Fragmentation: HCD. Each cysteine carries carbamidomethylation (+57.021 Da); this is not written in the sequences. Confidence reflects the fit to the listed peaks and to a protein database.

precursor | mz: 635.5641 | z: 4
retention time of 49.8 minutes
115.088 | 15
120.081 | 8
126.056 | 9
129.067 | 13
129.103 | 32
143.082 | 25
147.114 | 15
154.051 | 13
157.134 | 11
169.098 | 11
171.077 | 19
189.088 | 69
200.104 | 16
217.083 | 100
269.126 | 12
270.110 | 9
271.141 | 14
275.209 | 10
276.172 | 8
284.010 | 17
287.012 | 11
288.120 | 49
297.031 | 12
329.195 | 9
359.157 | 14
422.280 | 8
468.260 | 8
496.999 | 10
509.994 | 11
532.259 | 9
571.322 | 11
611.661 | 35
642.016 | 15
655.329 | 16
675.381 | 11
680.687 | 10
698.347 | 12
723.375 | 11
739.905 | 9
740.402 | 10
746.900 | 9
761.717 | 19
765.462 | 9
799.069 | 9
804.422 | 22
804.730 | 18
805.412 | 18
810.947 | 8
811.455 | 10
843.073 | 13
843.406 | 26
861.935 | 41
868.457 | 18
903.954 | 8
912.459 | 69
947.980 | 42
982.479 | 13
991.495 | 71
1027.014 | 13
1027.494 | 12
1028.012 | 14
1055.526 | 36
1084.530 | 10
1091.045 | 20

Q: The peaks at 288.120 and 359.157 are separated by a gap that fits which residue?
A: The distance between the peaks is 71.037, which fits the residue mass of alanine (A), 71.037.

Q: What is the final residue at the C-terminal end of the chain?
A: Lysine, symbol K.

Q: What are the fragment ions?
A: 115.088 = int(AA-CO), 120.081 = immonium F, 129.067 = int(AG), 129.103 = y1-H2O, 143.082 = int(AA), 147.114 = y1, 189.088 = a2, 200.104 = int(AAG), 217.083 = b2, 270.110 = b3-H2O, 271.141 = int(AAAG), 275.209 = y2, 276.172 = int(FK), 288.120 = b3, 359.157 = b4, 422.280 = y3, 675.381 = y11++, 739.905 = y12++, 740.402 = y12++ iso1, 765.462 = y6, 804.422 = y13++, 861.935 = y14++, 903.954 = y15-NH3++, 912.459 = y15++, 947.980 = y16++, 991.495 = y17++, 1027.014 = y18++, 1055.526 = y19++, 1091.045 = y20++

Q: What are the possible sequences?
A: SEAAAGASATDEEARDELTEIFKK - very strong, 99%

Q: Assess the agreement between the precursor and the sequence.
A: Theory gives m/z 635.5594; the error is then +7.4 ppm.

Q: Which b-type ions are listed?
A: b2, b3 and b4.

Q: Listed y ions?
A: y1, y2, y3, y6, y11, y12, y13, y14, y15, y16, y17, y18, y19 and y20.

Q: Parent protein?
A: Ubiquitin-associated domain-containing protein 1 (UBAC1, Q9BSL1), residues 257 to 280.